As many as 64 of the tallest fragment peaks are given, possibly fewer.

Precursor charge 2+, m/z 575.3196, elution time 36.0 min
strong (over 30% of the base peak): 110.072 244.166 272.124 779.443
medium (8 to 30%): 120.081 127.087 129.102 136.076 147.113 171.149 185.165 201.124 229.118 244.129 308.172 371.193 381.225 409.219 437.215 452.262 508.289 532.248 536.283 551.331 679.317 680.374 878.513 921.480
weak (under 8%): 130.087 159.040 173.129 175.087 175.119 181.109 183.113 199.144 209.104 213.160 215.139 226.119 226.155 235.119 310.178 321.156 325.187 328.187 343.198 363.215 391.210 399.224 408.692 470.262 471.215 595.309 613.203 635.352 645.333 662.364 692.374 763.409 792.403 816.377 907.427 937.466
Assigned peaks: 147.11: y1 +K; 244.17: y2 +P; 381.23: y3 +H; 452.26: y4 +A; 551.33: y5 +V; 680.37: y6 +E; 779.44: y7 +V; 878.51: y8 +V; 159.04: b1 +[+43.0058]-D; 272.12: b2 +L; 371.19: b3 +V; 470.26: b4 +V; 129.10: y1-H2O; 130.09: y1-NH3; 226.16: y2-H2O; 363.22: y3-H2O; 662.36: y6-H2O; 244.13: a2; 343.20: a3; 171.15: int VV-CO; 181.11: int AH-CO; 185.17: int LV-CO; 199.14: int VV; 201.12: int VE-CO; 209.10: int AH; 213.16: int LV; 229.12: int VE; 235.12: int HP; 308.17: int VAH; 310.18: int VVE-H2O; 328.19: int VVE; 399.22: int VEVA; 437.22: int EVAH; 110.07: immonium H
Peptide matches:
#1 [+43.0058]-DLVVEVAHPK	very high
PTMs: carbamylation on the N-terminus
Error: +4.9 ppm
Matched intensity: 70%
Organism: Homo sapiens
Neutral mass: 1148.625 Da
Residues whose order the peaks leave open: none

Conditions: The sample material stems from Homo sapiens. Experimental condition: clinical group: histologically normal; time: adult; material: kidney; extract: basic reversed-phase peptide fractionation; method: basic reversed-phase fractionation, LTQ Orbitrap Velos; fraction: 14. The technique used to fragment the peptides was HCD.